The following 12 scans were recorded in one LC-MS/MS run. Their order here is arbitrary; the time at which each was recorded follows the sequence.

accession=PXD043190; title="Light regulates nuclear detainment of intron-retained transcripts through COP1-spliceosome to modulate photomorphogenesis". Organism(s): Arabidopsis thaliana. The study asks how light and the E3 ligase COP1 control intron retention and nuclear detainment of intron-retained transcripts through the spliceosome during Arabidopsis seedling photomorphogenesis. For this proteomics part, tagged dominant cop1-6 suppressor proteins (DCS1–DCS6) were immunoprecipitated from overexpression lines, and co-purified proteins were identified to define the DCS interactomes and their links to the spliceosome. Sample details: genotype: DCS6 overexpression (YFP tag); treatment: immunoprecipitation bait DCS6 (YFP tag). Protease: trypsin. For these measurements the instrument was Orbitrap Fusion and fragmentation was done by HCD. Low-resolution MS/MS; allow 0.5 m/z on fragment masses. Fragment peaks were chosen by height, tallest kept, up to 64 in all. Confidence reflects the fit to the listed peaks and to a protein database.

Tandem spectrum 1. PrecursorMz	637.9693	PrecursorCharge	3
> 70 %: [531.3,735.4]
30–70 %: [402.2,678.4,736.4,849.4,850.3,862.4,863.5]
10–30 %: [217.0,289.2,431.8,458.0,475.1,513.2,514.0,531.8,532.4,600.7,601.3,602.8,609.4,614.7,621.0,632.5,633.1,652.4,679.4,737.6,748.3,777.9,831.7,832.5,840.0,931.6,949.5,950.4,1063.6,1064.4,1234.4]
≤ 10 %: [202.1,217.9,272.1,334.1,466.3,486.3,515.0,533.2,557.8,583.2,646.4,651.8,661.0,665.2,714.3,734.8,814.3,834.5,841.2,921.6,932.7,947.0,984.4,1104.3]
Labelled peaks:
y2 +NR 289.2
y3 +L 402.2
y3 2+ 202.1
y4 +E 531.3
y5 +F 678.4
y6 +G 735.4
y7 +N 849.4
b2 +SE 217.0
b4 +LR 486.3
b5 +D 601.3
b6 +F 748.3
b7 +N 862.4
b7 2+ 431.8
b8 +S 949.5
b8 2+ 475.1
b9 +N 1063.6
y2-NH3 272.1
y4-H2O 513.2
b8-H2O 2+ 466.3
a7 834.5
b8 isotope 950.4
Best candidate: SELRDFNSNNGFELNR
Reliability: high
RT: 47.7 min

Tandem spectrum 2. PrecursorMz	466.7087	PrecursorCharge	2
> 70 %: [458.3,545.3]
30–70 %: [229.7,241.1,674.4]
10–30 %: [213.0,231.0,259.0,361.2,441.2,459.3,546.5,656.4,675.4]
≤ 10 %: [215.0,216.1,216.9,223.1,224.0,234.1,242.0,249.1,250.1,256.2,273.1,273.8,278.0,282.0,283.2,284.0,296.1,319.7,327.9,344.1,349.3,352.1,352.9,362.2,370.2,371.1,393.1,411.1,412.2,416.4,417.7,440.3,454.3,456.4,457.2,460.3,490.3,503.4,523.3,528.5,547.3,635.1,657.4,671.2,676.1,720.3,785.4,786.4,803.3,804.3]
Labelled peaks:
y2 +WR 361.2
y4 +SP 545.3
y5 +E 674.4
b2 +EE 259.0
y3-H2O 440.3
y3-NH3 441.2
y5-H2O 656.4
y6-H2O 785.4
y6-NH3 786.4
b2-H2O 241.1
b3-H2O 370.2
b4-H2O 457.2
a2 231.0
y2 isotope 362.2
y4 isotope 546.5
y5-H2O isotope 657.4
y5 isotope 675.4
Best candidate: EEESPWR
Reliability: high
RT: 31.9 min

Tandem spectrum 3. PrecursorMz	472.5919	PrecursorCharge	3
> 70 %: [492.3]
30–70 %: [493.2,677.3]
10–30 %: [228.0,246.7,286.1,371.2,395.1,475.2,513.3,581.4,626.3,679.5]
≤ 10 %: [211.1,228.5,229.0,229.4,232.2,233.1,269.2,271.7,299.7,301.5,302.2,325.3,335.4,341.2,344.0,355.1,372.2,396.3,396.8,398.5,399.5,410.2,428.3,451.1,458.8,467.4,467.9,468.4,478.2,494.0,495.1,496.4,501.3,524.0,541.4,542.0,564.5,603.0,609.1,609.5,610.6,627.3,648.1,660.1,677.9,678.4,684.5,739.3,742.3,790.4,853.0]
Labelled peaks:
y3 +YGR 395.1
y4 +P 492.3
y4 2+ 246.7
y6 +GQ 677.3
y7 +I 790.4
b2 +LN 228.0
b3 +L 341.2
b5 +GD 513.3
b6 +L 626.3
b7 +I 739.3
y4-NH3 475.2
b2-NH3 211.1
y3 isotope 396.3
y4 isotope 493.2
b6 isotope 627.3
Best candidate: LNLGDLIGQPYGR
Reliability: high
RT: 68.8 min

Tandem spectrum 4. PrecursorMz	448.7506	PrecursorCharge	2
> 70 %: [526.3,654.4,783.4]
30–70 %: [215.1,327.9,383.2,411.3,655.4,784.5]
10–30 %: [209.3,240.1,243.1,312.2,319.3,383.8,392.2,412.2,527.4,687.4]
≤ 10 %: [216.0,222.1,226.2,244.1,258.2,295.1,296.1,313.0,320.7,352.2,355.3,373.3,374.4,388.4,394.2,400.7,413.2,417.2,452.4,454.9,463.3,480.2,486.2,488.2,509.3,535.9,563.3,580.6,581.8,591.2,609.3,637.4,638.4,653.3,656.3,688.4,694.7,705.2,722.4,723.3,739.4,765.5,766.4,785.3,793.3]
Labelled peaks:
y2 +HR 312.2
y3 +V 411.3
y4 +D 526.3
y5 +K 654.4
y5 2+ 327.9
y6 +E 783.4
y6 2+ 392.2
b2 +IE 243.1
b4 +KD 486.2
b6 +VH 722.4
y4-NH3 509.3
y5-NH3 637.4
y6-H2O 765.5
y6-NH3 766.4
a2 215.1
y3 isotope 412.2
y4 isotope 527.4
y5 isotope 655.4
b6 isotope 723.3
y6 isotope 784.5
Best candidate: IEKDVHR
Reliability: high
RT: 15.4 min

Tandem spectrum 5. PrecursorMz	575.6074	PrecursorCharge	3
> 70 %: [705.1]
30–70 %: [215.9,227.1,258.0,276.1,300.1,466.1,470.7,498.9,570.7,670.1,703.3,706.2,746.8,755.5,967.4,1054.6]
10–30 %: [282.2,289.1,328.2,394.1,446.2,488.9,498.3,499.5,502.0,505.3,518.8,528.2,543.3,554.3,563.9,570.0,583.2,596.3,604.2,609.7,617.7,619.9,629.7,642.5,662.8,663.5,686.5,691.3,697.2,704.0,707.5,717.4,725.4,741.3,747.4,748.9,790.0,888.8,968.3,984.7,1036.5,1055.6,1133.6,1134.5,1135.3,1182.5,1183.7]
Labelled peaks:
y2 +EK 276.1
y4 +ND 505.3
y5 +V 604.2
y6 +H 741.3
y8 +PE 967.4
y9 +S 1054.6
y10 +K 1182.5
y12 2+ +PE 705.1
y13 2+ +T 755.5
b2 +NT 215.9
b5 +TPE 543.3
b13 2+ 725.4
b14 2+ +E 790.0
b3-NH3 300.1
a3 289.1
y8 isotope 968.3
y9 isotope 1055.6
Best candidate: NTTPEKSPEHVNDEK
Reliability: high
RT: 18.2 min

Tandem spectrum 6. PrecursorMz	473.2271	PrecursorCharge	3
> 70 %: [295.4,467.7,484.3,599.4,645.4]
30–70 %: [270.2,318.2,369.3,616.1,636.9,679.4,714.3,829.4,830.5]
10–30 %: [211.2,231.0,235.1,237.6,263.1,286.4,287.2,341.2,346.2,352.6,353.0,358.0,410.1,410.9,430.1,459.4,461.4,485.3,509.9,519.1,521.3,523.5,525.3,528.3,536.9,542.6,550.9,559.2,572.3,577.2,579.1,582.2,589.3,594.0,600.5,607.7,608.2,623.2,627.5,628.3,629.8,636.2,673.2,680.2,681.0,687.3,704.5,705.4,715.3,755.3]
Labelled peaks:
y3 +NGK 318.2
y5 +DR 589.3
y5 2+ 295.4
y6 2+ +D 352.6
y7 2+ +D 410.1
y9 2+ +DD 525.3
b2 +RI 270.2
b3 +V 369.3
b4 +D 484.3
b5 +D 599.4
b6 +D 714.3
b7 +D 829.4
b9 2+ +DR 550.9
b11 2+ +NG 636.2
y5-NH3 572.3
b4 isotope 485.3
b5 isotope 600.5
b6 isotope 715.3
b7 isotope 830.5
Best candidate: RIVDDDDDRNGK
Reliability: high
RT: 17.3 min

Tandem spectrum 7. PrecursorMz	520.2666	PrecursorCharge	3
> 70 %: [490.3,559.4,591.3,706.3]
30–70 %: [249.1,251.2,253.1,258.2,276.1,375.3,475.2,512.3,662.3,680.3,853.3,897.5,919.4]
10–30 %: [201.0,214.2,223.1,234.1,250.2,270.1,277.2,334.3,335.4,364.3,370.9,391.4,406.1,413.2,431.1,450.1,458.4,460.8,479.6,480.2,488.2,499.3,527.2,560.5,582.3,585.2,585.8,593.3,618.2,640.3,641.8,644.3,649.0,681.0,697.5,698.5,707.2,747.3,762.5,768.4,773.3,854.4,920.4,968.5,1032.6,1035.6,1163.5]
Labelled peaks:
y3 +AER 375.3
y4 +D 490.3
y5 +T 591.3
y6 +A 662.3
y9 +GAE 919.4
y10 +L 1032.6
y11 2+ +H 585.2
y12 2+ +I 641.8
b5 640.3
b6 +G 697.5
b7 +A 768.4
b8 +E 897.5
b9 +A 968.5
y6-H2O 644.3
a2 249.1
a4 499.3
Best candidate: YLIHLGAEATDAER
Reliability: high
RT: 46.7 min

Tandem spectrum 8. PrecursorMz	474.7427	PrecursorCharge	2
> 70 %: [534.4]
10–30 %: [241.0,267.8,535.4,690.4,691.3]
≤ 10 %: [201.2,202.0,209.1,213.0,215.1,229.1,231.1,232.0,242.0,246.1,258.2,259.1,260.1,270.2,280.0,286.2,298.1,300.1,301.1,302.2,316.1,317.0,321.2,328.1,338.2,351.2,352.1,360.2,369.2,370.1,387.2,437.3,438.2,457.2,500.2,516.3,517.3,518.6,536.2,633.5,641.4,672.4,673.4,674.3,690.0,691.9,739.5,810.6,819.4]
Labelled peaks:
y2 +YR 338.2
y3 +V 437.3
y4 +P 534.4
y4 2+ 267.8
y6 +GV 690.4
y7 +E 819.4
b2 +EE 259.1
b3 +G 316.1
y2-NH3 321.2
y4-NH3 517.3
y6-H2O 672.4
y6-NH3 673.4
b2-H2O 241.0
b3-H2O 298.1
a2 231.1
y3 isotope 438.2
y4 isotope 535.4
y6-NH3 isotope 674.3
y6 isotope 691.3
Best candidate: EEGVPVYR
Reliability: high
RT: 34.0 min

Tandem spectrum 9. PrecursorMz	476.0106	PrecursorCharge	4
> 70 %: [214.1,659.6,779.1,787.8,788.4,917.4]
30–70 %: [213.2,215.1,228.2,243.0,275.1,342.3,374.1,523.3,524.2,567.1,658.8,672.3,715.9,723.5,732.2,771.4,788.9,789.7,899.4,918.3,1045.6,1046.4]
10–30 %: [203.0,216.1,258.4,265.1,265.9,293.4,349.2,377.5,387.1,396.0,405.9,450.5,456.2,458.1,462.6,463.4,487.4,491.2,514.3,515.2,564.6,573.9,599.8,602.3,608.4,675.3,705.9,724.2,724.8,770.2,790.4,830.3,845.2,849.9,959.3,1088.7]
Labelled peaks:
y2 +KK 275.1
y3 +V 374.1
y4 +L 487.4
y5 +D 602.3
y7 +GE 788.4
y8 +E 917.4
y9 +K 1045.6
y9 2+ 523.3
y9 3+ 349.2
y11 2+ +AV 608.4
y11 3+ 405.9
y12 2+ +T 658.8
y13 2+ +E 723.5
y14 2+ +E 787.8
b2 +NV 214.1
b4 +IE 456.2
y9-H2O 2+ 514.3
y8 isotope 918.3
Best candidate: NVIEETAVKEGEDLVKK
Reliability: high
RT: 53.8 min

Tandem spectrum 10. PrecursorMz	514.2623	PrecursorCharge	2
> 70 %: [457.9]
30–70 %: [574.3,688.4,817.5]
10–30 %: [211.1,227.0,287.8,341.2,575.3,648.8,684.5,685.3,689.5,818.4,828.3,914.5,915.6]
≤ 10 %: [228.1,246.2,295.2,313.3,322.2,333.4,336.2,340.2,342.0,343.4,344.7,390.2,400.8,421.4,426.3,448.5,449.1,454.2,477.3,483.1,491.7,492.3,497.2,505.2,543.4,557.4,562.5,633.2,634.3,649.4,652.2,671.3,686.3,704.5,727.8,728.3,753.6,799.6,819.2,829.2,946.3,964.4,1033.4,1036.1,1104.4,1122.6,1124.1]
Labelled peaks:
y4 390.2
y5 +S 477.3
y6 +P 574.3
y6 2+ 287.8
y7 +N 688.4
y7 2+ 344.7
y8 +E 817.5
y9 +P 914.5
y9 2+ 457.9
b2 +LP 211.1
b3 +E 340.2
b4 +N 454.2
y6-NH3 557.4
y7-NH3 671.3
b3-H2O 322.2
a4 426.3
y6 isotope 575.3
y7 isotope 689.5
y8 isotope 818.4
Best candidate: LPENPSGASR
Reliability: high
RT: 25.2 min

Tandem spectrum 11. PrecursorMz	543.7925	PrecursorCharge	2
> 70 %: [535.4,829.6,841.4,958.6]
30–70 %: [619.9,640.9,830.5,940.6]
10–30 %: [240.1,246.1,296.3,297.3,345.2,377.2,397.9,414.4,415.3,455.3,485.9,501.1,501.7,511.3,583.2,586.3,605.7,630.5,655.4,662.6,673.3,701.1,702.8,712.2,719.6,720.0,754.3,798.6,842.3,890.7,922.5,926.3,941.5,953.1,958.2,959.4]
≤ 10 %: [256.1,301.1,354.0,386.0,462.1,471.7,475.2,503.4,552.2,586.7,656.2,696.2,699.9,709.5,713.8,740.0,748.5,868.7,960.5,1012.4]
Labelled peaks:
y4 414.4
y6 +ES 630.5
y9 +GAA 829.6
y10 +E 958.6
b6 586.3
b7 +S 673.3
b9 +PA 841.4
b10 +V 940.6
b2-H2O 240.1
b7-H2O 655.4
b10-H2O 922.5
y9 isotope 830.5
b9 isotope 842.3
b10 isotope 941.5
Best candidate: KEGAAESPAVK
Reliability: high
RT: 17.9 min

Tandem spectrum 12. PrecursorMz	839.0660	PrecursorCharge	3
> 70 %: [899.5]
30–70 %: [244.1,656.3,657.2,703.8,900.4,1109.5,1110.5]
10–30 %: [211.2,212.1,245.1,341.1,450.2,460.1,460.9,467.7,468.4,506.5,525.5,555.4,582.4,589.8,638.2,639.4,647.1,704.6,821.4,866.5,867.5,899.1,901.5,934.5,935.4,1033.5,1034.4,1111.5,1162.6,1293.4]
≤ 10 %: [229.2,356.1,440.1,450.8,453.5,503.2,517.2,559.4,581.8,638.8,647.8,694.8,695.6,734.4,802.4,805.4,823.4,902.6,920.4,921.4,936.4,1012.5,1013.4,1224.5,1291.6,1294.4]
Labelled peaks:
y2 +PK 244.1
y4 +TD 460.1
y5 +V 559.4
y7 +NE 802.4
y8 +P 899.5
y8 2+ 450.2
y9 +L 1012.5
y10 +P 1109.5
y10 2+ 555.4
y11 +D 1224.5
b2 +LP 211.2
b7 734.4
b8 +A 805.4
b9 +E 934.5
b9 2+ 467.7
b10 +V 1033.5
b10 2+ 517.2
b11 +E 1162.6
b11 2+ 581.8
b12 +E 1291.6
b13 2+ +D 703.8
b13-H2O 2+ 694.8
y8 isotope 900.4
b10 isotope 1034.4
y10 isotope 1110.5
Best candidate: LPGDVHDAEVEEDPLPNEVTDPK
Reliability: high
RT: 53.2 min